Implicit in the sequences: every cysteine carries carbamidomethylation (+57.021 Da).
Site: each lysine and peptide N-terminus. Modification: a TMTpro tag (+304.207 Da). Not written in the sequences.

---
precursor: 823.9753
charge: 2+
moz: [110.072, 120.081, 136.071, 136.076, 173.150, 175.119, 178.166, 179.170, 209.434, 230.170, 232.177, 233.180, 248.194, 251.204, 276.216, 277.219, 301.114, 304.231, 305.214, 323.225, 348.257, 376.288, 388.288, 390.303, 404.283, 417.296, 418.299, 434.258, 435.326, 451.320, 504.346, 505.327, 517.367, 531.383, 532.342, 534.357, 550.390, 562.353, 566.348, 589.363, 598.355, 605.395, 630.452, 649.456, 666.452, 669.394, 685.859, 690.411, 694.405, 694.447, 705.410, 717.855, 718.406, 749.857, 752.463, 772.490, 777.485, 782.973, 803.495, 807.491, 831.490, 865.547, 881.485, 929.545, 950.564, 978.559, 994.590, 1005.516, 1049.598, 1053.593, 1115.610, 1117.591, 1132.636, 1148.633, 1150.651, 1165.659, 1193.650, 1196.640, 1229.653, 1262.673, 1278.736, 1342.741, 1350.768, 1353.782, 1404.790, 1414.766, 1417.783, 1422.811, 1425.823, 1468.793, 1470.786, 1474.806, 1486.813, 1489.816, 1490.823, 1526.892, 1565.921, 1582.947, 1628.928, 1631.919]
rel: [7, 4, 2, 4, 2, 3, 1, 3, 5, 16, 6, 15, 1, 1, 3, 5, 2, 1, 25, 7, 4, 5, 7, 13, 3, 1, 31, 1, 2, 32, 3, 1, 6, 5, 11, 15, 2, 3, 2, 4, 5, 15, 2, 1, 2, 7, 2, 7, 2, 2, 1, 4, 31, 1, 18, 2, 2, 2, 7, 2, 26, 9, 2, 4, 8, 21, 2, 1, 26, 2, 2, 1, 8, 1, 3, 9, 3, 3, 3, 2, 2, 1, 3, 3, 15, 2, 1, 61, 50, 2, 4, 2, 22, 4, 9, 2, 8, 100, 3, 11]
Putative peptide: LNGEIFAM[Oxidation]K (99%)
PTMs: oxidation on M8 | Explained intensity: 43% | Bonds covered: 8 of 8 | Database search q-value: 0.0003 | Observed mass: 1645.936 Da | Order not shown by the fragments: none
Annotated peaks: 120.081 -> F immonium | 301.114 -> internal-NGE | 305.214 -> tag ion | 390.303 -> a1 | 418.299 -> b1 | 451.320 -> y1 | 504.346 -> a2 | 532.342 -> b2 | 534.357 -> y2-64 | 589.363 -> b3 | 598.355 -> y2 | 605.395 -> y3-64 | 669.394 -> y3 | 690.411 -> a4 | 718.406 -> b4 | 752.463 -> y4-64 | 803.495 -> a5 | 831.490 -> b5 | 865.547 -> y5-64 | 929.545 -> y5 | 950.564 -> a6 | 978.559 -> b6 | 994.590 -> y6-64 | 1049.598 -> b7 | 1115.610 -> y7 | 1132.636 -> b8-64 | 1165.659 -> y8-64 | 1196.640 -> b8 | 1229.653 -> y8

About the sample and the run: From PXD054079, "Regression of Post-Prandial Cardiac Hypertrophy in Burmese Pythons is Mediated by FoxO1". The sample was sourced from Python bivittatus. Conditions of this sample: material: heart ventricle tissue; mixed: pooled feeding timepoints (TMT multiplex). Enzyme: trypsin. Mass spectrometer used: Q Exactive HF-X. Note that fragments of known charge are reported as if singly charged.